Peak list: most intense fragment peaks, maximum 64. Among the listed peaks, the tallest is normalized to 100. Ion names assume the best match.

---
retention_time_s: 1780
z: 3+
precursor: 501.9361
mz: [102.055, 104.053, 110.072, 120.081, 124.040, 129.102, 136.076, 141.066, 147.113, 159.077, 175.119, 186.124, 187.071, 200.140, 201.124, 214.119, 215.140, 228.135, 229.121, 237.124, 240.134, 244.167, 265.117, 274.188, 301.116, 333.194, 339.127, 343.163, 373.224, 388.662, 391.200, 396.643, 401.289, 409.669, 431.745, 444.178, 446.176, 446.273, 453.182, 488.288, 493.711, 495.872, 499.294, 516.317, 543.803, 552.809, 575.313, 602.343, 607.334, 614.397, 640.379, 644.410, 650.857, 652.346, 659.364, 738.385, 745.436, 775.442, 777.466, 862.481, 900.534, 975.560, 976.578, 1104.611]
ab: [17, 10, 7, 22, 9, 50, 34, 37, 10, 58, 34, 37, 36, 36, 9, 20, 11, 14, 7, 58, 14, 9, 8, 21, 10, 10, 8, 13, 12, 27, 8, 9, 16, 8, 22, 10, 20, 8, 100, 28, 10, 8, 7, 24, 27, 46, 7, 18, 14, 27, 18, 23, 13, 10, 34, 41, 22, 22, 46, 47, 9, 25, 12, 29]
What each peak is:
| m/z | ion |
|---|---|
| 175.119 | y1 +R |
| 401.289 | y3 +LI |
| 516.317 | y4 +D |
| 644.410 | y5 +K |
| 862.481 | y7 +SM |
| 431.745 | y7^2 |
| 975.560 | y8 +L |
| 488.288 | y8^2 |
| 1104.611 | y9 +E |
| 552.809 | y9^2 |
| 602.343 | y10^2 +V |
| 659.364 | y11^2 +N |
| 187.071 | b2 +GE |
| 301.116 | b3 +N |
| 499.294 | y4-NH3 |
| 543.803 | y9-H2O^2 |
| 650.857 | y11-NH3^2 |
| 159.077 | a2 |
| 343.163 | int(ENV) |
| 102.055 | immonium E |
| 104.053 | immonium M |
Possible sequences:
#1 GENVELSMKDLIR (confidence 50%)
#2 GENVEISMKDLIR (confidence 50%)
These differ only by I and L, which have the same mass.

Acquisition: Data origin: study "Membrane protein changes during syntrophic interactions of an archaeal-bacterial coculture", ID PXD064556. The study's record names Nitratidesulfovibrio vulgaris str. Hildenborough and Methanococcus maripaludis S2. Experimental condition: treatment: monoculture; material: whole cells; medium: CCMA medium, anaerobic, 37 °C; time: stationary phase. The proteins were cleaved with trypsin. The measurements used Orbitrap Exploris 480 as the mass spectrometer and HCD for fragmentation.